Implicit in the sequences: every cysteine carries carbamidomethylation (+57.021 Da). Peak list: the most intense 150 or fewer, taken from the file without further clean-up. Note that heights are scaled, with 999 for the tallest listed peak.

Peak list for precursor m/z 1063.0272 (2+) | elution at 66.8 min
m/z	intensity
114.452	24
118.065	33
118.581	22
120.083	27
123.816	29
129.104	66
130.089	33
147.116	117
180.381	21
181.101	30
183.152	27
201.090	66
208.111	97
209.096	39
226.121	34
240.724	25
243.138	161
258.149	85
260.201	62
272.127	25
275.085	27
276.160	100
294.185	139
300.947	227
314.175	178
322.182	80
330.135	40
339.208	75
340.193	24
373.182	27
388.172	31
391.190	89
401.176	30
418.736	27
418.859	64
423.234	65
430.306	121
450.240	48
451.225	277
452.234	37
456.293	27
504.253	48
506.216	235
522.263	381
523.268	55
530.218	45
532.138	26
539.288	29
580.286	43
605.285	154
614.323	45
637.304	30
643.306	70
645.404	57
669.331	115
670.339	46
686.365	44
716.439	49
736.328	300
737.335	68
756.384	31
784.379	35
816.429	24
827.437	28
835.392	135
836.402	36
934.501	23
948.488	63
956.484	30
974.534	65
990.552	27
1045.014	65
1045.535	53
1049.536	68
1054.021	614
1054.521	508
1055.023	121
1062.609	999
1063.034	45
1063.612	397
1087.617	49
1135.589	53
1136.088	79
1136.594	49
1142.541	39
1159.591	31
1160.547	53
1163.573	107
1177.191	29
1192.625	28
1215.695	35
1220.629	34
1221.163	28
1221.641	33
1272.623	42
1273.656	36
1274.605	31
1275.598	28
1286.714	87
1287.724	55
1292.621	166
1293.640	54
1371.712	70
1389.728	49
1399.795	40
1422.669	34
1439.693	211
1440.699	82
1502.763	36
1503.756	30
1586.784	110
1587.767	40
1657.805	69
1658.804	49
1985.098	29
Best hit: QPIEAFFENTLVMVDDEK (confidence 99%)
Modifications: none | Formula: C95H145N21O32S | Theoretical neutral mass: 2124.0085 Da | Bond coverage: 16 of 17 | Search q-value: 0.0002 | Protein: Glycine--tRNA ligase beta subunit (glyS, A0A1D2LCX4) | Organism: Brochothrix thermosphacta | Residues the ladder does not order: Q1-P2
Ions assigned: 1054.021 precursor-H2O^2+; 1054.521 precursor-H2O^2+ M+1; 522.263 b5-NH3; 736.328 y6; 451.225 b4-NH3; 506.216 y4; 1439.693 y12; 314.175 int IEA; 1292.621 y11; 243.138 int IE; 605.285 y5; 835.392 y7; 1055.023 precursor-H2O^2+ M+2; 147.116 y1; 669.331 b6-NH3; 1586.784 y13; 1163.573 y10; 276.160 y2; 208.111 b2-H2O; 391.190 y3; 258.149 y2-H2O; 1440.699 y12 M+1; 322.182 b3-NH3; 339.208 b3; 1371.712 b12-H2O; 1657.805 y14; 737.335 y6 M+1; 1049.536 y9; 201.090 int EA; 129.104 y1-H2O; 948.488 y8; 523.268 b5-NH3 M+1; 1160.547 b10-NH3; 1389.728 b12; 1658.804 y14 M+1; 450.240 b4-H2O; 670.339 b6-NH3 M+1; 1063.034 precursor^2+; 686.365 b6; 330.135 int VDD; 209.096 b2-NH3; 1502.763 b13-H2O; 836.402 y7 M+1; 1422.669 y12-NH3; 226.121 b2; 130.089 y1-NH3; 1274.605 y11-H2O; 1503.756 b13-H2O M+1; 539.288 b5; 1275.598 y11-H2O M+1; 373.182 y3-H2O; 120.083 immonium F; 340.193 int PIE

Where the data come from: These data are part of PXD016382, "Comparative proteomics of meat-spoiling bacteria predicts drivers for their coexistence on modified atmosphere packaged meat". Conditions of this sample: material: bacterial cells; medium: meat simulation medium; time: exponential growth phase. Peptides were produced with trypsin as the protease. The peptide ions were fragmented by HCD; the mass spectrometer was Q Exactive HF-X.